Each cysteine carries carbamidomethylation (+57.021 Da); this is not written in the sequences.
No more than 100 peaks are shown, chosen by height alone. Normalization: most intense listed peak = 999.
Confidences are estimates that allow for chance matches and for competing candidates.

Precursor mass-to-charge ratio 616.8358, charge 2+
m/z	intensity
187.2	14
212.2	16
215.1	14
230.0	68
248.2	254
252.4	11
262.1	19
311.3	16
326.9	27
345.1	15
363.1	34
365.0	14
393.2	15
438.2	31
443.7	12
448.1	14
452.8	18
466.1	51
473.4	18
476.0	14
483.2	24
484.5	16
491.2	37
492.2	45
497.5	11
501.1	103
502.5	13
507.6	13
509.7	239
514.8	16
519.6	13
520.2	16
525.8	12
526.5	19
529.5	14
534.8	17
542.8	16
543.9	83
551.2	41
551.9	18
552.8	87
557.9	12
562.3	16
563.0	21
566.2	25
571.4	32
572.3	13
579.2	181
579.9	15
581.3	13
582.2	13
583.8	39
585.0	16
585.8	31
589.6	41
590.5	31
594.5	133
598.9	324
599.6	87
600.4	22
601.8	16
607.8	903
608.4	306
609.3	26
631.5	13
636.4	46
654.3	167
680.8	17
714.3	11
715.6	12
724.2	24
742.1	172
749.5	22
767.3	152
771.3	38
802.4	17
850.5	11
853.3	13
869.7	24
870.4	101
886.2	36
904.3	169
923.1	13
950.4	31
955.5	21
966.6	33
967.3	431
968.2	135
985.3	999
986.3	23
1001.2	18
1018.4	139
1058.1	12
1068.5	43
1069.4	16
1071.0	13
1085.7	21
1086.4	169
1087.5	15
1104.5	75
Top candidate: TLNHLYKDTK
Chance of being right: 99%
Mods: none
Calculated mass: 1231.6561 Da
Precursor mass error: +0.8 ppm
Matched intensity: 66%
Bond coverage: 9 of 9
From protein: 1,4-alpha-glucan branching enzyme GlgB (glgB, A0A2T5IN37)
Organism: Trichococcus patagoniensis
Order not fixed by the main ion series: none
Ion assignments: y2-H2O+ at 230.0; y2+ at 248.2; y3+ at 363.1; a4+ at 438.2; b4+ at 466.1; y4+ at 491.2; y8++ at 509.7; b9++ at 543.9; a5+ at 551.2; y9++ at 566.2; b5+ at 579.2; parent-H2O++ at 607.8; y5+ at 654.3; b6-H2O+ at 724.2; b6+ at 742.1; y6+ at 767.3; b7+ at 870.4; y7-H2O+ at 886.2; y7+ at 904.3; b8-H2O+ at 967.3; b8-H2O+ M+1 at 968.2; b8+ at 985.3; b8+ M+1 at 986.3; y8+ at 1018.4; b9-H2O+ at 1068.5; b9+ at 1086.4; b9+ M+1 at 1087.5

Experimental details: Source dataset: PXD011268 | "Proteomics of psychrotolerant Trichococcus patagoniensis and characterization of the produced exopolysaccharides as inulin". The biological source of the sample is Trichococcus patagoniensis. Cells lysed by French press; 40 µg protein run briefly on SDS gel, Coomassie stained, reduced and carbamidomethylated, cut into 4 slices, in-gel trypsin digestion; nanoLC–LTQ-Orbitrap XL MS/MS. Recorded for this sample: strain: DSM 18806T; material: cells; treatment: growth at 30 °C; extract: French press lysate, in-gel tryptic digest; fraction: gel slice a. The digestion used trypsin. How were the ions fragmented? By CID. The fragment scans are low resolution (about ±0.5 m/z).